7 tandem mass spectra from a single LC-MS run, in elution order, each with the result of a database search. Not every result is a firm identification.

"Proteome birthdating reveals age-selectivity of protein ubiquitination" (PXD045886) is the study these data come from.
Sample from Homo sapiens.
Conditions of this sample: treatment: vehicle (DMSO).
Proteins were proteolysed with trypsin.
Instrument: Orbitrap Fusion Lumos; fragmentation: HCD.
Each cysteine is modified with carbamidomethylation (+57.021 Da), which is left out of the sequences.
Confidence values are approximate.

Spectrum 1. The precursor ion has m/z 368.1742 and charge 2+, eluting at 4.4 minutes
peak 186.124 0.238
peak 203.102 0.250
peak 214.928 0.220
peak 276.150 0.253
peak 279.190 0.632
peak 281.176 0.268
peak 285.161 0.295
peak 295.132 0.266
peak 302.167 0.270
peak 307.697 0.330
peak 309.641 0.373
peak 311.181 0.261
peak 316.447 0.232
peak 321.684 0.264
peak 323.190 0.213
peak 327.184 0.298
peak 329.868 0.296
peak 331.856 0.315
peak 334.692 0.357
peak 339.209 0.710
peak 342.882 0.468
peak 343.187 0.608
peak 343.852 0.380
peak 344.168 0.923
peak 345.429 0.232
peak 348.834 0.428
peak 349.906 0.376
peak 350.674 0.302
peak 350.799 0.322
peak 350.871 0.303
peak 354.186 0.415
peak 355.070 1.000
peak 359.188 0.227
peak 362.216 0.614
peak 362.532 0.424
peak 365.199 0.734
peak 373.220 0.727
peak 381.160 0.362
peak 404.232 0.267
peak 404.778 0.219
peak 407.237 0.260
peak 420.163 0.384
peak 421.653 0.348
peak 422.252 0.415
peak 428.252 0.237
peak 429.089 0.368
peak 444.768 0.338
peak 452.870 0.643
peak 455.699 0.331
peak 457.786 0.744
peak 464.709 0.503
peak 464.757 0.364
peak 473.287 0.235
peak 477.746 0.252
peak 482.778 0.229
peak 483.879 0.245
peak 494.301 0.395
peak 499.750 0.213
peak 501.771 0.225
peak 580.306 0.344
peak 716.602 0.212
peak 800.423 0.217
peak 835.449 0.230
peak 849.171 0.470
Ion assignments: nothing assigned
Suggested sequence: none found

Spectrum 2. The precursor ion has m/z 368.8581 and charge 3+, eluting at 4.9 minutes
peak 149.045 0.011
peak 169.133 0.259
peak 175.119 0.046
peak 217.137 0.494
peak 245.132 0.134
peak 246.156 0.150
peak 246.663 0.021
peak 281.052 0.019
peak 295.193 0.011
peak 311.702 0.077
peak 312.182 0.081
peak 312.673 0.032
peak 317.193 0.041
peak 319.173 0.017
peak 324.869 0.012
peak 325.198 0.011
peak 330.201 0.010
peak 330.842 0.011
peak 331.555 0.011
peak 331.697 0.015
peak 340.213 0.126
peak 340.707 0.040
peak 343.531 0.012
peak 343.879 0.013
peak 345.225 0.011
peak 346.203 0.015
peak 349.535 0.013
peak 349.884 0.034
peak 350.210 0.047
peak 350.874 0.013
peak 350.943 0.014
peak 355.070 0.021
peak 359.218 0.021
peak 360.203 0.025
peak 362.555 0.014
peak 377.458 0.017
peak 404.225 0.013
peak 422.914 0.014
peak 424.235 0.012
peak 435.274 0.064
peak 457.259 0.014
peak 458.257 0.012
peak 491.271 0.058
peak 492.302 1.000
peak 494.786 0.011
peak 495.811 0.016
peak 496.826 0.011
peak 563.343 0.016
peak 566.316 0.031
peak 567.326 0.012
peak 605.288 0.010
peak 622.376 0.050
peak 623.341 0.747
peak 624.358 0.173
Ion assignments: nothing assigned
Suggested sequence: not identified

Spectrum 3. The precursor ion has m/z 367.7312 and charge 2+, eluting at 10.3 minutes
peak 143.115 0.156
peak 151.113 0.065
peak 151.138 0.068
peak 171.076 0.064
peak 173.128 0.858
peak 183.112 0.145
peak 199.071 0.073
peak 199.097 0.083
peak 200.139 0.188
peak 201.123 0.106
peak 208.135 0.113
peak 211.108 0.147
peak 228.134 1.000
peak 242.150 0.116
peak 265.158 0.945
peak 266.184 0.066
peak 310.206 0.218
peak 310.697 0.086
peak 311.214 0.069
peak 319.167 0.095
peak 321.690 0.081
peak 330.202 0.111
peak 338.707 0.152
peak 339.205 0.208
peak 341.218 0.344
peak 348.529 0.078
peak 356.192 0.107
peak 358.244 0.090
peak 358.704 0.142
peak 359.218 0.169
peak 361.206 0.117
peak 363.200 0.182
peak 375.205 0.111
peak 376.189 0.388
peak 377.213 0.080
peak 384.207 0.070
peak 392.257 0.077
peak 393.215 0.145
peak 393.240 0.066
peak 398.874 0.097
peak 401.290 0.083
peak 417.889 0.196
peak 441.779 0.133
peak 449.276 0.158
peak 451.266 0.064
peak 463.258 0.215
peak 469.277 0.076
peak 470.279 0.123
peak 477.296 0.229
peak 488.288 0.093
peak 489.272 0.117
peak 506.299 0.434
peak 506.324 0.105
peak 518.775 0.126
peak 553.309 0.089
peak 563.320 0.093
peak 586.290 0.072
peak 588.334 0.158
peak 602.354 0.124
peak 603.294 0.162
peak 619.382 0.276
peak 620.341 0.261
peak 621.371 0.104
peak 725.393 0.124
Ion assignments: 228.134 b3, 341.218 y3, 200.139 a3, 359.218 precursor-NH3^2+, 143.115 a2, 242.150 y2, 621.371 y6, 377.213 b4-NH3
Suggested sequence: LGGR(+10)VGR(+10)
Est. probability: 95%
Modifications: a heavy SILAC label on R4 and a heavy SILAC label on R7; Elemental formula: C17[13C]12H55N5[15N]8O8; Monoisotopic mass: 733.4462 Da; Protein's organism: Homo sapiens

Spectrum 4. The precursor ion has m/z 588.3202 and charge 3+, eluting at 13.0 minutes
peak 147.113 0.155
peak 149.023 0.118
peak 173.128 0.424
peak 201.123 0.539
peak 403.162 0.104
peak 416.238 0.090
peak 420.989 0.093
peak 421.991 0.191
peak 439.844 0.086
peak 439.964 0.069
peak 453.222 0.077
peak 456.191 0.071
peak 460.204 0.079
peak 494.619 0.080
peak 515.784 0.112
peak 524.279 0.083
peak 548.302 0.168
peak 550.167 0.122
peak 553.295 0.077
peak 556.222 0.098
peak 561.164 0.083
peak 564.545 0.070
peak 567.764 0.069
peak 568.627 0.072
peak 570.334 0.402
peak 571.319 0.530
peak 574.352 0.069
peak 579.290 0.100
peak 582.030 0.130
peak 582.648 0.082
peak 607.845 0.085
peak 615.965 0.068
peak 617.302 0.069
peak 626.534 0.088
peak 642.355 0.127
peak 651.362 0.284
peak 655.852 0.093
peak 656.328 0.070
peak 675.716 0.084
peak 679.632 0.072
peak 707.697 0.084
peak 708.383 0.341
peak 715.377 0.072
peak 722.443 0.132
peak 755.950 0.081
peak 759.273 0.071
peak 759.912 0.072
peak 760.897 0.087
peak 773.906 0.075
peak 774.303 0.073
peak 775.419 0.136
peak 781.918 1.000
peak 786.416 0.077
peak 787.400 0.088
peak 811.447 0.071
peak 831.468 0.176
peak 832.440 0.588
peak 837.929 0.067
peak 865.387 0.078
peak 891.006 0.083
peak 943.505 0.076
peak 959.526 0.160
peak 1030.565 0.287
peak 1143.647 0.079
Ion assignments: nothing assigned
Suggested sequence: not identified

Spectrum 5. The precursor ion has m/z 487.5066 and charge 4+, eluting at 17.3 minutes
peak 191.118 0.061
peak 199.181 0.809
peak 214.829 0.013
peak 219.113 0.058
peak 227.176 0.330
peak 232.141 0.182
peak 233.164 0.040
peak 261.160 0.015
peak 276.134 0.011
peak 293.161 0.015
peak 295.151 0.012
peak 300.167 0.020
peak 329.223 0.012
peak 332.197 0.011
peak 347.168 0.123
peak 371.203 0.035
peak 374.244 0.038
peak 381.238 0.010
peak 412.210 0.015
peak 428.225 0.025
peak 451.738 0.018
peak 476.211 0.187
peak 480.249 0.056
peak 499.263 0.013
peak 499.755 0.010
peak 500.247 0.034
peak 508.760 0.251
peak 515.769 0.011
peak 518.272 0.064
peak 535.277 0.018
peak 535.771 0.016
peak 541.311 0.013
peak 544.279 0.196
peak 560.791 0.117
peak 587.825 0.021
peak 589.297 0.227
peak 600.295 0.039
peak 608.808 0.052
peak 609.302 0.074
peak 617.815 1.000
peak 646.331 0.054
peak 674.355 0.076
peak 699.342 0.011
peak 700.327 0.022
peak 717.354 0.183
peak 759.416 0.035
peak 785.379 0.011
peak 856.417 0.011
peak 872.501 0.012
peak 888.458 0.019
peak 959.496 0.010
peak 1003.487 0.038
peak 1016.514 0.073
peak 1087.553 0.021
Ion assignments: nothing assigned
Suggested sequence: unknown

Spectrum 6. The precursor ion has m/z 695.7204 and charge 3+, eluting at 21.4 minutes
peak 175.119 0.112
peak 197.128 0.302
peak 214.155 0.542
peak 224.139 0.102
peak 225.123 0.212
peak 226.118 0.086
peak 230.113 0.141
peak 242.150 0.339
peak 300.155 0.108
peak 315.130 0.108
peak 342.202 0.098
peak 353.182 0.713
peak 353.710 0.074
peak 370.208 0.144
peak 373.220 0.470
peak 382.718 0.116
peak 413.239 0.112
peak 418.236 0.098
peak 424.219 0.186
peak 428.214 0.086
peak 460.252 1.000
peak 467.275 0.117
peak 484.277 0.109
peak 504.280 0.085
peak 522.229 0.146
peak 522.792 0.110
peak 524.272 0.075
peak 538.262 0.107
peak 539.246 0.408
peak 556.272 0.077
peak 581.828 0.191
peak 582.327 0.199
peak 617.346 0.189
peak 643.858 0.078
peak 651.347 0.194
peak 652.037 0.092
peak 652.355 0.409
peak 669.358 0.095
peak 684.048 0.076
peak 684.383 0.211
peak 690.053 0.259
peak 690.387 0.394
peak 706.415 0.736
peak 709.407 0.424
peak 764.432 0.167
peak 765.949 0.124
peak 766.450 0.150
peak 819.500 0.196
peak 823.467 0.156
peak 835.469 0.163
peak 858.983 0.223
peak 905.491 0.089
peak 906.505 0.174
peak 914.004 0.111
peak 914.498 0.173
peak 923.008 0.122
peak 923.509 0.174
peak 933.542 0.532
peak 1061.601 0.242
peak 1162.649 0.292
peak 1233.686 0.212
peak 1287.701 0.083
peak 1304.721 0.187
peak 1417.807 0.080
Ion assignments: nothing assigned
Suggested sequence: unidentified

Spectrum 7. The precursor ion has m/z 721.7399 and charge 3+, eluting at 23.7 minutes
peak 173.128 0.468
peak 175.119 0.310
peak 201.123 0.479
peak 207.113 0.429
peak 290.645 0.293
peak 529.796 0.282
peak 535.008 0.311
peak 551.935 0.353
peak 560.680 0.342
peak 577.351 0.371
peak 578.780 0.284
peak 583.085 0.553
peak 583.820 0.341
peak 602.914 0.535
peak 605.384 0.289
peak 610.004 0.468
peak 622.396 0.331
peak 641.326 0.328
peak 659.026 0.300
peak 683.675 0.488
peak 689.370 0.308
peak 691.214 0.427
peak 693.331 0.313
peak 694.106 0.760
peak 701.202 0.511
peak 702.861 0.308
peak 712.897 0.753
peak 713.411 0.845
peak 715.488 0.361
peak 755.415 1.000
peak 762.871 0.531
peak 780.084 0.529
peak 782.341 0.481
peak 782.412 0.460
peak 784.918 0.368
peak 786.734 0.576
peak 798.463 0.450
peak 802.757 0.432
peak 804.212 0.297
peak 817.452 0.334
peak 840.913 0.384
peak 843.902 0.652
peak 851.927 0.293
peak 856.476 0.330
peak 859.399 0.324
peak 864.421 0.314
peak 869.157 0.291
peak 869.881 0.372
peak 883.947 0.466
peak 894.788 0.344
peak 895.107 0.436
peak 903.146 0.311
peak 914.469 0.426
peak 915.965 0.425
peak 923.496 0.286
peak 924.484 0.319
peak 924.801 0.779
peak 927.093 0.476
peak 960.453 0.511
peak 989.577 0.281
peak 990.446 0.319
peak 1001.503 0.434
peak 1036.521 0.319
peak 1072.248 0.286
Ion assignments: 175.119 y1, 689.370 b14-H2O^2+
Suggested sequence: GIARSPSATEVGRIQASPLPR
Est. probability: 30%
Not ruled out: another sequence or form 70%